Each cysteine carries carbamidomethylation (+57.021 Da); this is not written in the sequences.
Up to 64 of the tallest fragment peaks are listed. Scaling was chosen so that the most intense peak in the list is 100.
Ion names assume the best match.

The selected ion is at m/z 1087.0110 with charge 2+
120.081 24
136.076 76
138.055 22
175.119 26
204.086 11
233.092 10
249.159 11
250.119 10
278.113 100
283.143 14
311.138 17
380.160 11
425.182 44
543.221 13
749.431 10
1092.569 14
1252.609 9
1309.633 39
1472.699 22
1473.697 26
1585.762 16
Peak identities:
- y1, 175.119
- y6, 749.431
- y9, 1092.569
- y10, 1252.609
- y11, 1309.633
- y12, 1472.699
- b2, 278.113
- b3, 425.182
- a2, 250.119
- int FY-CO, 283.143
- int FY, 311.138
- immonium F, 120.081
- immonium Y, 136.076
- y12 iso1, 1473.697
Rank 1: YNFYLYGCTNQGYQLLR - 99%
Monoisotopic mass: 2172.0099 Da; Intensity explained: 82%; Cleavages seen: 8 of 16; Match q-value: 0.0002; Protein: Leukemia inhibitory factor receptor (Lifr, O70535); Location: 693-709

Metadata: Species: Rattus norvegicus. Recorded for this sample: method: nanoLC-MS/MS, data-dependent acquisition, label-free. Peptides were generated by digestion with trypsin.